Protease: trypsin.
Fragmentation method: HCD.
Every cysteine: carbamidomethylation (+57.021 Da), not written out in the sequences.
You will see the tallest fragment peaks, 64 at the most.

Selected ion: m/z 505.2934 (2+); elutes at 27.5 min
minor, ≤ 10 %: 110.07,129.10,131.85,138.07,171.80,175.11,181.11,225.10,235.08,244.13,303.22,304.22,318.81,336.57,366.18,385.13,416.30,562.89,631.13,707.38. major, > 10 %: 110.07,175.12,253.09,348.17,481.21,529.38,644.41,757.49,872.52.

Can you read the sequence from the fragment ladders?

Precursor m/z = 505.2934, charge = 2+, neutral mass = 1008.572 Da.

y-ion series, C-terminus onward, starting at 19.018 (water plus a proton):
y1 175.12: +156.10 = R
y2 303.22: +128.10 = K
y3 416.30: +113.08 = L/I
y4 529.38: +113.08 = L/I
y5 644.41: +115.03 = D
y6 757.49: +113.08 = L/I
y7 872.52: +115.03 = D
From the last y ion up to MH+: 137.06 = H

b series read N-terminus first; origin at a proton (1.007):
b2 253.09: +252.08 = a gap (could be D + H, in either order)
b3 366.18: +113.09 = L/I
b4 481.21: +115.03 = D
b6 707.38: +226.17 = a gap consistent with L/I + L/I
From the end of the b ladder to the whole peptide (MH+, less water): 284.19 = a gap (could be K + R, in either order)

Peptide matched to the spectrum: HDLDIIKR, computed mass 1008.572 Da. Caveat: nothing in these steps tells L from I.

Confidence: high
Peak assignments: 175.12 (y1), 303.22 (y2), 416.30 (y3), 529.38 (y4), 644.41 (y5), 757.49 (y6), 872.52 (y7), 253.09 (b2), 366.18 (b3), 481.21 (b4), 707.38 (b6), 235.08 (b2-H2O), 348.17 (b3-H2O), 225.10 (a2), 110.07 (imm. H)